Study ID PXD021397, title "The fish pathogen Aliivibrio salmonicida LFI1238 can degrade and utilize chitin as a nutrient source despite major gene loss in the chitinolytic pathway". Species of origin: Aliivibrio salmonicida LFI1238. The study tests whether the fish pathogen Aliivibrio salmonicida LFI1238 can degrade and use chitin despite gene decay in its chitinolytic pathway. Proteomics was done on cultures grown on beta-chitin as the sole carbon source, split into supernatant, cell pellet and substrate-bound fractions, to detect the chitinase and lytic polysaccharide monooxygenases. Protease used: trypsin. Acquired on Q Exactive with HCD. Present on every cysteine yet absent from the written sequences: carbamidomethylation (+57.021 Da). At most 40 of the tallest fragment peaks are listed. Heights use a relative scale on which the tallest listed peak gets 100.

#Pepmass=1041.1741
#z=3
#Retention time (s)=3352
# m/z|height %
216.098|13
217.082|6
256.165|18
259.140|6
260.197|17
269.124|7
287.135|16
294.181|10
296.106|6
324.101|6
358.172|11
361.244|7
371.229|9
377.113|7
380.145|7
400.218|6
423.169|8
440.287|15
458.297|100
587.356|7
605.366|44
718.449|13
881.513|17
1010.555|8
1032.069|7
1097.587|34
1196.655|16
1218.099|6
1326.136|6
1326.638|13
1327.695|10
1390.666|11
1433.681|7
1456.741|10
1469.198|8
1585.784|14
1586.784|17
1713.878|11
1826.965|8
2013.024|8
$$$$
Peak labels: 216.098: internal-ASG | 217.082: internal-SE | 256.165: b_3 | 260.197: y_2 | 287.135: internal-ASGA | 294.181: y_5-H2O++ | 296.106: internal-CY-CO | 324.101: internal-CY | 361.244: y_3 | 371.229: internal-LKE | 377.113: internal-SEC | 380.145: internal-SEY | 400.218: b_5 | 423.169: internal-CYV | 440.287: y_4-H2O | 458.297: y_4 | 587.356: y_5-H2O | 605.366: y_5 | 718.449: y_6 | 881.513: y_7 | 1010.555: y_8 | 1097.587: y_9 | 1196.655: y_10 | 1218.099: y_20++ | 1326.136: y_22++ | 1326.638: y_22++ 13C | 1327.695: y_11 | 1433.681: y_25++ | 1456.741: y_12 | 1469.198: y_26++ | 1585.784: y_13 | 1586.784: y_13 13C | 1713.878: y_14 | 1826.965: y_15 | 2013.024: y_17
Best hit: AIASGASECYVADLKEEMVSEYIFPTLK [0.99]
Monoisotopic mass: 3120.5035 Da; Share of listed intensity explained: 92%; Backbone bonds with an ion: 20 of 27; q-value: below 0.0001; Protein match: Argininosuccinate synthase (argG, B6EMN8); Observed mass: 3120.500 Da